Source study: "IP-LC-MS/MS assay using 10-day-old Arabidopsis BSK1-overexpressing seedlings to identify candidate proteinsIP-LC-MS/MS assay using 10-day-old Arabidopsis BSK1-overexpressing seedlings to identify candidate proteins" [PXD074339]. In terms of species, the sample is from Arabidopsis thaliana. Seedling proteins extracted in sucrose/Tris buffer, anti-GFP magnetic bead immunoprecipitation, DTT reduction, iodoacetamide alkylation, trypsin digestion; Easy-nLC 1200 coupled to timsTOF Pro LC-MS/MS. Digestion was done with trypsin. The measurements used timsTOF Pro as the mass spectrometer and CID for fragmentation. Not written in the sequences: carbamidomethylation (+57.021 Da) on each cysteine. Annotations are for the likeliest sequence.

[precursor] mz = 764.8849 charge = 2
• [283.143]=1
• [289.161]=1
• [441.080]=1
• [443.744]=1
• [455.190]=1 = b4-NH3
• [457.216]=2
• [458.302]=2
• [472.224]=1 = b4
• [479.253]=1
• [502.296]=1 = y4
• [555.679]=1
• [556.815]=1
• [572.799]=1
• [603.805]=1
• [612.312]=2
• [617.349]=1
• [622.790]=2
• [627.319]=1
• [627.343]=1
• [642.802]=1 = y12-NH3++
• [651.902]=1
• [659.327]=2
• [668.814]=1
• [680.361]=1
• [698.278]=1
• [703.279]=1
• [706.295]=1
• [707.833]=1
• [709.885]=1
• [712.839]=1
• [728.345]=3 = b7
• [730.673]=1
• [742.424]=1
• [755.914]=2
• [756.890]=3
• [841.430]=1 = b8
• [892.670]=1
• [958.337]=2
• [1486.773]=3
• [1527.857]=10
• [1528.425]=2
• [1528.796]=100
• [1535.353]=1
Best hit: ARDEAANLADQLNK
Estimated confidence: 90%
Modifications: none
Explained intensity: 5%
Backbone bonds with an ion: 4 of 13
Observed mass: 1527.755 Da
Residues the ladder does not order: A1-E4, A5-N7, A9-D10, Q11-K14